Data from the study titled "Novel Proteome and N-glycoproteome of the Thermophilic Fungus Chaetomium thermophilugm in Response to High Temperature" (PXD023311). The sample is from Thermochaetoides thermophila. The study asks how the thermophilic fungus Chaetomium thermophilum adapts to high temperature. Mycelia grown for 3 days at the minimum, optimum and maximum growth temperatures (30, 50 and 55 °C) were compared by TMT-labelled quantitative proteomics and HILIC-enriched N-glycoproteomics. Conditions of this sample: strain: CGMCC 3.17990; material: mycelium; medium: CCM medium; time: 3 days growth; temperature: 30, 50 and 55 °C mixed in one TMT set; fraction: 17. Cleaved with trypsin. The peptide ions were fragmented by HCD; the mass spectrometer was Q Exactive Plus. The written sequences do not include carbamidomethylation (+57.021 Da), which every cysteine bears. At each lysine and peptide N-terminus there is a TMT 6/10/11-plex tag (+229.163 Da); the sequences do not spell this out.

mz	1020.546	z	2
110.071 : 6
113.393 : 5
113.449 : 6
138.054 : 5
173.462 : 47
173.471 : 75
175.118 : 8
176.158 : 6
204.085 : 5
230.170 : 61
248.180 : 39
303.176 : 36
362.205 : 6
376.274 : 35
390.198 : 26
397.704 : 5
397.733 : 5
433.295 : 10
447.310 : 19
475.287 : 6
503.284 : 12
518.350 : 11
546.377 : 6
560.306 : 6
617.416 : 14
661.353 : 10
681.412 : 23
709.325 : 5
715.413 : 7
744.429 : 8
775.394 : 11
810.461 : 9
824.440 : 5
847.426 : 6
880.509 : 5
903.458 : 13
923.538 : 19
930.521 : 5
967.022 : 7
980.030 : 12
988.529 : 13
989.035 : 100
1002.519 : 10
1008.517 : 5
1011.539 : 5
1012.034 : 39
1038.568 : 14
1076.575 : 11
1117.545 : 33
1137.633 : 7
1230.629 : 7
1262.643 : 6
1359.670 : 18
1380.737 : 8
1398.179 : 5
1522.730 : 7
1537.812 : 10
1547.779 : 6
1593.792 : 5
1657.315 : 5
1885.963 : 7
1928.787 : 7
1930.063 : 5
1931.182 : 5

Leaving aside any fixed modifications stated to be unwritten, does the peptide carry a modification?
No, none to report.

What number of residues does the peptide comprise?
Length: 14 residues.

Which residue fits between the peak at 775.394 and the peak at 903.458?
Gap 128.064: glutamine (Q), residue mass 128.059.

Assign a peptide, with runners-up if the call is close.
CIGTNQVDLEYAAK
Confidence: 99%

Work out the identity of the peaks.
230.170: tag ion | 362.205: a1 | 376.274: y1 | 390.198: b1 | 447.310: y2 | 475.287: a2 | 503.284: b2 | 518.350: y3 | 560.306: b3 | 661.353: b4 | 681.412: y4 | 775.394: b5 | 810.461: y5 | 903.458: b6 | 923.538: y6 | 1002.519: b7 | 1011.539: precursor-18^2+ | 1012.034: precursor-17^2+ | 1038.568: y7 | 1117.545: b8 | 1137.633: y8 | 1230.629: b9 | 1359.670: b10 | 1522.730: b11 | 1537.812: y12 | 1593.792: b12